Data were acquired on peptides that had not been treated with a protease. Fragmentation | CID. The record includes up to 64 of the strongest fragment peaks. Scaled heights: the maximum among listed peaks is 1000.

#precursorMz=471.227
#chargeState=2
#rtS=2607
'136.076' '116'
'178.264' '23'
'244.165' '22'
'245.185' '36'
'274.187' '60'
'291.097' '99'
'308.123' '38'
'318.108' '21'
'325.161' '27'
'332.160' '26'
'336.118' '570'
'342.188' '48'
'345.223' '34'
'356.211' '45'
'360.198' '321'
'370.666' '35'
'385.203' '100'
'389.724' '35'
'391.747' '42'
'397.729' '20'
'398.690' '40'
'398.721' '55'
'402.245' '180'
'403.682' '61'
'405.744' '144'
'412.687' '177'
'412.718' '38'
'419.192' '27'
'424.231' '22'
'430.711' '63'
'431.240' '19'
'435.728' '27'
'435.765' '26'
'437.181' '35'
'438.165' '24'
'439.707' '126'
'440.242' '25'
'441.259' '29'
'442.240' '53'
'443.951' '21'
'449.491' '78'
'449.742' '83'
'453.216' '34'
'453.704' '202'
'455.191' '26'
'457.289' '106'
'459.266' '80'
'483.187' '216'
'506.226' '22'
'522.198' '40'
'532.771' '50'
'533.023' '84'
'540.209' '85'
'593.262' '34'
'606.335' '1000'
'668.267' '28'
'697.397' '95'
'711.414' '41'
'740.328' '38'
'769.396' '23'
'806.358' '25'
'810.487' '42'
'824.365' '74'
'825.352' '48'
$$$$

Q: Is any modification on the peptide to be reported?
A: The answer is no.

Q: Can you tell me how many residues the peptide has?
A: 9 residues in total.

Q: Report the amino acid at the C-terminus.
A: Valine, written V.

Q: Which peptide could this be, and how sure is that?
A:
- DGYFGGARV (99%)

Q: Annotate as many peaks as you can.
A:
- 274.187: y_2
- 345.223: y_3
- 402.245: y_4
- 459.266: y_5
- 606.335: y_6
- 769.396: y_7
- 385.203: y_7²⁺
- 336.118: b_3
- 483.187: b_4
- 540.209: b_5
- 668.267: b_7
- 824.365: b_8
- 412.687: b_8²⁺
- 442.240: y_5-NH3
- 318.108: b_3-H2O
- 522.198: b_5-H2O
- 806.358: b_8-H2O
- 403.682: b_8-H2O²⁺
- 308.123: a_3
- 455.191: a_4
- 342.188: GGAR internal
- 136.076: Y immonium